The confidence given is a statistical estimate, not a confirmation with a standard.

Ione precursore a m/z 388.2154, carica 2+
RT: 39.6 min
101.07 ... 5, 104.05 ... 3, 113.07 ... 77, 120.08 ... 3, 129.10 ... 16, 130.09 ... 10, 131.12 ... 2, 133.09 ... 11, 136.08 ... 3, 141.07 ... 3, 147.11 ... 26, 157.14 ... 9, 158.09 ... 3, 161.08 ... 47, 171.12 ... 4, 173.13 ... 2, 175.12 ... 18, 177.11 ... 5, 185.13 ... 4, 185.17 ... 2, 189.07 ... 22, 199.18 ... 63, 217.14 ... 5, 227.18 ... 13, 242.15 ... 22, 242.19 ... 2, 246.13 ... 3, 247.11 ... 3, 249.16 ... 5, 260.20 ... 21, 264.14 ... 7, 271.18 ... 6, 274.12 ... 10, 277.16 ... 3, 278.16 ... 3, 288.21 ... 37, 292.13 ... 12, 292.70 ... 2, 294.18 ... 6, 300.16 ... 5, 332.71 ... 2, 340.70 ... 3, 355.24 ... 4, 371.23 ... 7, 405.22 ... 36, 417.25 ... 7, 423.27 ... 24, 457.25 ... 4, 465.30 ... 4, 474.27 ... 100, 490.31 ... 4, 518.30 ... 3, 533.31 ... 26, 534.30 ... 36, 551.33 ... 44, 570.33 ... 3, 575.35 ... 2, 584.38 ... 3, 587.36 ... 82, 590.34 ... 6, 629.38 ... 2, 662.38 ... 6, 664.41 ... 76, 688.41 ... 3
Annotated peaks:
ion	m/z
y1	175.12
y2	288.21
y3	417.25
y4	474.27
y5	587.36
y5(2+)	294.18
b2	189.07
y1-17	158.09
y2-17	271.18
y4-17	457.25
y5-17	570.33
a2	161.08
int. IGE	300.16
imm M	104.05
Best match: GMIGELR
Confidence: confident
Also possible: none found
Modifications: none
Molecular formula: C32H58N10O10S
Precursor error: +13.4 ppm
Intensity explained: 34%
Bonds covered: 5 of 6
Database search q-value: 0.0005
Precursor neutral mass: 774.416 Da
Order taken from the database: G1-M2

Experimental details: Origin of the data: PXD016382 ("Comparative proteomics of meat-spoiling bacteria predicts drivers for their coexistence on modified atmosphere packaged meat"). The sample: material: bacterial cells; medium: meat simulation medium; time: exponential growth phase. Protease for the digest: trypsin. The spectra come from Q Exactive HF-X, and fragmentation was by HCD.